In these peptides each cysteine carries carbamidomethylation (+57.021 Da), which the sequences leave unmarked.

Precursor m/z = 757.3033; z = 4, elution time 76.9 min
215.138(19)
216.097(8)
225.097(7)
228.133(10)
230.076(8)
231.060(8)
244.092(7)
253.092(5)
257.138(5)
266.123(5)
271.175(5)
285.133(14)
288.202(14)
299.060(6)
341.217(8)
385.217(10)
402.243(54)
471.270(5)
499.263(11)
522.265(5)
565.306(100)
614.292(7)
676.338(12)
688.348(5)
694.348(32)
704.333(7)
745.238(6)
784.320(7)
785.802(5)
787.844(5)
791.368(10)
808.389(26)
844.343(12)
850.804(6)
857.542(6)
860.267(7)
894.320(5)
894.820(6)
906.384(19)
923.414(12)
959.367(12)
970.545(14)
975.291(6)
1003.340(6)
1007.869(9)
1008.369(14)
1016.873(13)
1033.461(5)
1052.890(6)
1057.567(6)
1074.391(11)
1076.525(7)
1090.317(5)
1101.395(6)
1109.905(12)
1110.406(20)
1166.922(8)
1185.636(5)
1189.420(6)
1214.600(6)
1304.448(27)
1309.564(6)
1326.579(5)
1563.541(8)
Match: TLFHDDDDDDDMGAHSTSGADNEYNLR
Probability: 0.99
Modified residues: none; Chemical formula: C122H176N36O53S; Backbone bonds with an ion: 18 of 26; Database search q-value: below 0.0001; Precursor neutral mass: 3025.184 Da; Residues whose order the peaks leave open: T1-L2, F3-H4, M12-A14, T17-G19, L26-R27
Assignments:
288.202 → y2
402.243 → y3
565.306 → y4
694.348 → y5
808.389 → y6
923.414 → y7
1326.579 → y12
215.138 → b2
499.263 → b4
614.292 → b5
844.343 → b7
959.367 → b8
1074.391 → b9
1189.420 → b10
1304.448 → b11
1563.541 → b14
850.804 → b15^2
894.320 → b16^2
1016.873 → b19^2
1109.905 → b21^2
1166.922 → b22^2
271.175 → y2-17
385.217 → y3-17
676.338 → y5-18
791.368 → y6-17
906.384 → y7-17
1033.461 → y9-18
1309.564 → y12-17
787.844 → y15-17^2
1007.869 → b19-18^2
471.270 → a4
216.097 → int SGA
225.097 → int HS
228.133 → int NL
230.076 → int DN
231.060 → int DD
244.092 → int NE
253.092 → int HD
257.138 → int FH-28
266.123 → int GAH
285.133 → int FH
894.820 → b16^2+i
1008.369 → b19-18^2+i
1110.406 → b21^2+i

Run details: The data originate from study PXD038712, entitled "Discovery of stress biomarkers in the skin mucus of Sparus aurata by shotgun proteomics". Material from Sparus aurata was analysed. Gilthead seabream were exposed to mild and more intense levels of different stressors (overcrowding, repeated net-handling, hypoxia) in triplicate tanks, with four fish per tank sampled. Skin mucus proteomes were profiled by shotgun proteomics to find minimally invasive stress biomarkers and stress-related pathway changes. The sample: material: skin mucus; treatment: hypoxia. Digestion enzyme: trypsin. Mass spectrometer used: Q Exactive.